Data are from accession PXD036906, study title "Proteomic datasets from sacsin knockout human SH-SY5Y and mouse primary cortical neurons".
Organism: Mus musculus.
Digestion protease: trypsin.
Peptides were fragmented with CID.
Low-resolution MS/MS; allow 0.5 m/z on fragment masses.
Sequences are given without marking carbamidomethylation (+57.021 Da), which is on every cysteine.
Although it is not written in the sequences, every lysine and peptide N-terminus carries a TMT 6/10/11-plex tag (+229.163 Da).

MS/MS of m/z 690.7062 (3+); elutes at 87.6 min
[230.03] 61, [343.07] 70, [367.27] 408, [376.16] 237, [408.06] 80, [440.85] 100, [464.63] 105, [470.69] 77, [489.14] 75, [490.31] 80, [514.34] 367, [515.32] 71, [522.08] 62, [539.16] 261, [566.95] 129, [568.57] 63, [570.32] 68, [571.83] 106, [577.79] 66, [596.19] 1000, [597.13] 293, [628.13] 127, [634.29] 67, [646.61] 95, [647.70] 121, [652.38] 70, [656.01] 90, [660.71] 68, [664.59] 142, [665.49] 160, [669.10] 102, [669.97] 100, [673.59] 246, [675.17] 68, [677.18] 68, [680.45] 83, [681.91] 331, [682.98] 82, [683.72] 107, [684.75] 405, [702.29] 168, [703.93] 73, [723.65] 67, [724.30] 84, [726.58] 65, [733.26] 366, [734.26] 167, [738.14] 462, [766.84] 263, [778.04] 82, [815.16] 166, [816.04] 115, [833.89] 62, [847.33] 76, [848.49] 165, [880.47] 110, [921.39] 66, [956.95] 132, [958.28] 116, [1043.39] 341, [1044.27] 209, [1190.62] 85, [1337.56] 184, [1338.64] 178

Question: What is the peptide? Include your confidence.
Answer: ANASEILDFFHGYK
Confidence in the match: 0.99

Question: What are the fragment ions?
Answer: 596.19 -> y3, 738.14 -> b11^2+, 367.27 -> y4^2+, 514.34 -> y6^2+, 733.26 -> y4, 1043.39 -> b8, 597.13 -> y3 M+1, 766.84 -> b12^2+, 539.16 -> y2, 376.16 -> y1, 1044.27 -> b8 M+1, 1337.56 -> b10, 1338.64 -> b10 M+1, 702.29 -> b5, 734.26 -> y4 M+1, 815.16 -> b6, 628.13 -> y8^2+, 880.47 -> y5, 571.83 -> y7^2+, 464.63 -> b7^2+, 669.10 -> b10^2+, 440.85 -> y5^2+, 1190.62 -> b9, 408.06 -> b6^2+

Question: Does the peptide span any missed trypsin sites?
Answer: Count: 0.

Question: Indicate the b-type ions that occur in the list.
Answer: b5, b6, b7, b8, b9, b10, b11 and b12.

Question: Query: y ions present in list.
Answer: y1, y2, y3, y4, y5, y6, y7 and y8.